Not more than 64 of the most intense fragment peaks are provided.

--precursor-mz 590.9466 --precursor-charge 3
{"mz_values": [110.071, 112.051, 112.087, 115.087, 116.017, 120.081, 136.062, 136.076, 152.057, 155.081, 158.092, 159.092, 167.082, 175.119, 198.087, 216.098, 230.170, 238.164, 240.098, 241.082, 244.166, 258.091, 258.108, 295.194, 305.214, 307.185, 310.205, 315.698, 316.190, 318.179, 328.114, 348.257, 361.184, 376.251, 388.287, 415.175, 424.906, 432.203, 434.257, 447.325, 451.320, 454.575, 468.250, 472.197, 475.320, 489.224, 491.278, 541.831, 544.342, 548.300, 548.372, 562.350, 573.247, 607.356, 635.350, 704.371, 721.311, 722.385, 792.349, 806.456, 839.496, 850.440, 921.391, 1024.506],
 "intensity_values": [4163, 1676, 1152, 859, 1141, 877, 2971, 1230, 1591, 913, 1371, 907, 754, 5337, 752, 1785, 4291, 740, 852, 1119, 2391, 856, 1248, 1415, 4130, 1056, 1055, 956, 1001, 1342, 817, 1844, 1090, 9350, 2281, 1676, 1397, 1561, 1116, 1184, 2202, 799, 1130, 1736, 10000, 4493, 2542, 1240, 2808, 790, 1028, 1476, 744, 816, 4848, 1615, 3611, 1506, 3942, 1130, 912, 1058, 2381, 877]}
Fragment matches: 175.119 = y1+ +R; 432.203 = y3+ +PC(+57.02); 489.224 = y4+ +G; 721.311 = y6+ +MT; 792.349 = y7+ +A; 921.391 = y8+ +E; 376.251 = b1+ +(+304.21)-A; 475.320 = b2+ +V; 635.350 = b3+ +C(+57.02); 722.385 = b4+ +S; 850.440 = b5+ +Q; 158.092 = y1-NH3+; 415.175 = y3-NH3+; 472.197 = y4-NH3+; 573.247 = y5-NH3+; 704.371 = b4-H2O+; 348.257 = a1+; 447.325 = a2+; 607.356 = a3+; 155.081 = int(GP); 198.087 = int(SQ-H2O); 216.098 = int(SQ); 240.098 = int(QE-H2O); 258.091 = int(PC(+57.02)); 258.108 = int(QE); 112.087 = R-NH3 immonium; 305.214 = tag ion
Best hit: (+304.21)-AVC(+57.02)SQEAMTGPC(+57.02)R
ID confidence: 99%
Other candidates: none
Calculated monoisotopic mass: 1769.8184 Da | Precursor mass error: -0.2 ppm | Bond coverage: 10 of 12 | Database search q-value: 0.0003 | Order not fixed by the main ion series: M8-T9, P11-C12

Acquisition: The sample was prepared from Homo sapiens. Digestion was done with trypsin. Which instrument and fragmentation? Orbitrap Exploris 480 and HCD.